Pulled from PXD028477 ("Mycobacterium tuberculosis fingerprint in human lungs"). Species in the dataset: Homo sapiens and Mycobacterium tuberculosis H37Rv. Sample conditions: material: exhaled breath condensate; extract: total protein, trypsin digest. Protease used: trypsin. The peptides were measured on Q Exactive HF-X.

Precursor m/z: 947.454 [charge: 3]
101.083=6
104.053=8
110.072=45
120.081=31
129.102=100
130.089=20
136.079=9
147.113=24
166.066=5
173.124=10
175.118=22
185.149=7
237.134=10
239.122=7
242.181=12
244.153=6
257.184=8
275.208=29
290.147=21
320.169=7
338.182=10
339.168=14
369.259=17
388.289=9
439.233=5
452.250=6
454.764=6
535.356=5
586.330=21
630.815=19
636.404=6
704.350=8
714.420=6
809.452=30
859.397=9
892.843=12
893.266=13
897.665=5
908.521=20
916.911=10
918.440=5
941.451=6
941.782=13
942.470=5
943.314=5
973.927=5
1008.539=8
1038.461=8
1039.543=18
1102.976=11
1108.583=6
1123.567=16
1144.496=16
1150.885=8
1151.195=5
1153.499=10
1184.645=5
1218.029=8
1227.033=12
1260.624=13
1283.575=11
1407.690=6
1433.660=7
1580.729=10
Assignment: LVRPEVDVMC[+119.0041]TAFHDNEETFLKK
Match confidence: 0.85
Other possibilities: none of these (prob. 0.15)
Formula: C123H194N32O39S3
Calculated mass: 2839.3343 Da
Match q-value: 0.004
Taxon: Homo sapiens
Peaks accounted for:
  147.113 y1
  275.208 y2
  388.289 y3
  535.356 y4
  636.404 y5
  1008.539 y8
  1123.567 y9
  1260.624 y10
  630.815 y10^2
  1407.690 y11
  704.350 y11^2
  369.259 b3
  809.452 b7
  908.521 b8
  454.764 b8^2
  1433.660 b12
  1580.729 b13
  859.397 b14^2
  916.911 b15^2
  973.927 b16^2
  1038.461 b17^2
  1102.976 b18^2
  1153.499 b19^2
  1227.033 b20^2
  1283.575 b21^2
  129.102 y1-H2O
  439.233 y7-NH3^2
  1144.496 b19-H2O^2
  1218.029 b20-H2O^2
  941.451 parent-H2O^3
  941.782 parent-NH3^3
  104.053 imm M
  110.072 imm H
  120.081 imm F